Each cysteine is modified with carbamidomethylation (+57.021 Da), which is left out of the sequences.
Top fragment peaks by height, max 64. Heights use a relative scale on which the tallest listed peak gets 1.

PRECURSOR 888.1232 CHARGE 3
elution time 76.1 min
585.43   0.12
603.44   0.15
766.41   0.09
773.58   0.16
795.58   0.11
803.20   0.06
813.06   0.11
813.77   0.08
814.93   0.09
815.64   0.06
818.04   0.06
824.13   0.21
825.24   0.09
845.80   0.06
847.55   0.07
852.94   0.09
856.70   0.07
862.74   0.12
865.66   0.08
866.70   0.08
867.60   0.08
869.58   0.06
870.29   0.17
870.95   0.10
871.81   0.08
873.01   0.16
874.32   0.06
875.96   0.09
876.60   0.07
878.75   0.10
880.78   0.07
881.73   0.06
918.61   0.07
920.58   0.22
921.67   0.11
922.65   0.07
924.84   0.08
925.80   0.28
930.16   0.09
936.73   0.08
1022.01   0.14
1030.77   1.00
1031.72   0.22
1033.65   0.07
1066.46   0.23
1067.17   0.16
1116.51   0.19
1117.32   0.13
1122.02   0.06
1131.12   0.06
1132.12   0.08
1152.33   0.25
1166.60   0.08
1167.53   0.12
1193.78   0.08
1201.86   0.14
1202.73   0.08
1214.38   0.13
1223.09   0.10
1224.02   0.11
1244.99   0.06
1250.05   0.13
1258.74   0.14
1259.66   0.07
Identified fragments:
* 773.58 = y(7)+
* 920.58 = y(8)+ +F
* 1033.65 = y(9)+ +L
* 1193.78 = y(10)+ +C
* 925.80 = y(16)++
* 1030.77 = y(18)++ +PL
* 1116.51 = y(20)++ +TA
* 1152.33 = y(21)++ +A
* 1201.86 = y(22)++ +V
* 603.44 = b(6)+
* 815.64 = b(15)++
* 1131.12 = b(20)++
* 1166.60 = b(21)++ +A
* 1223.09 = b(22)++ +L
* 1258.74 = b(23)++ +A
* 585.43 = b(6)-H2O+
* 795.58 = b(8)-H2O+
* 936.73 = b(17)-H2O++
* 1214.38 = b(22)-H2O++
* 1066.46 = y(19)++ or b(19)++
* 921.67 = y(8)+ isotope
Peptide: LFVATAPLPEETEACLFNQEALAK - 0.90
Chemical formula: C120H188N28O38S
Calculated mass: 2661.3360 Da
Precursor error: +4.4 ppm
Matched intensity: 48%
Bond coverage: 13 of 23
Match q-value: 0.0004
From protein: Nesprin-1 (Syne1, Q6ZWR6)
Protein's organism: Mus musculus
Observed mass: 2661.348 Da
Order not shown by the fragments: L1-F2, T5-A6, P7-L8, P9-A14, N18-E20

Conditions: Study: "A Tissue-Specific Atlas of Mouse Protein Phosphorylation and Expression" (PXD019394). The sample was sourced from Mus musculus. The digestion used trypsin. The peptide ions were fragmented by CID; the mass spectrometer was LTQ Orbitrap. Fragment tolerance: 0.5 m/z.